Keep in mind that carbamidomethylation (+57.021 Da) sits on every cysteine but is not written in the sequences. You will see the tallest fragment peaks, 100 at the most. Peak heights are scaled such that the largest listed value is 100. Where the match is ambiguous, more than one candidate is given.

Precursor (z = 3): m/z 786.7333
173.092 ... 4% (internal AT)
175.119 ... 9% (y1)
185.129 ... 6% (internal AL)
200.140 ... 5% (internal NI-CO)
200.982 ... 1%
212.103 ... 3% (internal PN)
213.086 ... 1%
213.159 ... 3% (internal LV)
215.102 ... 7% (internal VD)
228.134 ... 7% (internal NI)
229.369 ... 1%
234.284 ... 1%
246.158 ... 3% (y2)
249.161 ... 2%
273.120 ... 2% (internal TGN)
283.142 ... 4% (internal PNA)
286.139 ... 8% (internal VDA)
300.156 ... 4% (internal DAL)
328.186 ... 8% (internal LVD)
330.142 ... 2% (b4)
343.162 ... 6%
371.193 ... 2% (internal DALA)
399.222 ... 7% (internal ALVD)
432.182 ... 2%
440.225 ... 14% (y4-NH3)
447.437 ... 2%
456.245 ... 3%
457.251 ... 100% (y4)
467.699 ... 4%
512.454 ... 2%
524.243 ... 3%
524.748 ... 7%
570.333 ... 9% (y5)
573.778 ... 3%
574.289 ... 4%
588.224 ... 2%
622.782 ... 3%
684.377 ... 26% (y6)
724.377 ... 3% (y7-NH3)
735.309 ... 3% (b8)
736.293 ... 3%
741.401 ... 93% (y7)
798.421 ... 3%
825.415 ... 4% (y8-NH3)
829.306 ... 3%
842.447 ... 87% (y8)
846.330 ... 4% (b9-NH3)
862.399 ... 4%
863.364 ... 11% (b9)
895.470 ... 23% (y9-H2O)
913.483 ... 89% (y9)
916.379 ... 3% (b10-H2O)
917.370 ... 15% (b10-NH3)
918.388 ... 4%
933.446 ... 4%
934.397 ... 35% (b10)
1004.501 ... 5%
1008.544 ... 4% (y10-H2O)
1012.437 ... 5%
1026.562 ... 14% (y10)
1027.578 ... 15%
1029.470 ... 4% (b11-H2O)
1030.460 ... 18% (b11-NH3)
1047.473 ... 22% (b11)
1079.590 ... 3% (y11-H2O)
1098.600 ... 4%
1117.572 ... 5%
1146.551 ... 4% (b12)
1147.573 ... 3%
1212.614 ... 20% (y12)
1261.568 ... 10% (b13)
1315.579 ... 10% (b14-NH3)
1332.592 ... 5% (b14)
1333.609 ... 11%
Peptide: ASGNGSNFQALVDALATGNIPNAR
Match confidence: confident
PTMs: none
Monoisotopic mass: 2357.1724 Da
Precursor mass error: +2.4 ppm
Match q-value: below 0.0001
Protein match: Phosphoribosylglycinamide formyltransferase (SMACR_01524, A0A8S8ZE10)
Residues: 14-37
Organism: Sordaria macrospora
Measured neutral mass: 2357.178 Da
Cleavage: one end was not made by the enzyme

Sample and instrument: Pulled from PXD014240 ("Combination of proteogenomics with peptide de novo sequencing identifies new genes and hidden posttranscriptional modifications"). Species: Sordaria macrospora. Sample details: strain: R19027 (wild type); genotype: wild type; genome: PRJNA391581; material: mycelium; time: 7 days; medium: BMM liquid medium; method: trypsin digestion, pH 8. Protein digestion was performed with trypsin.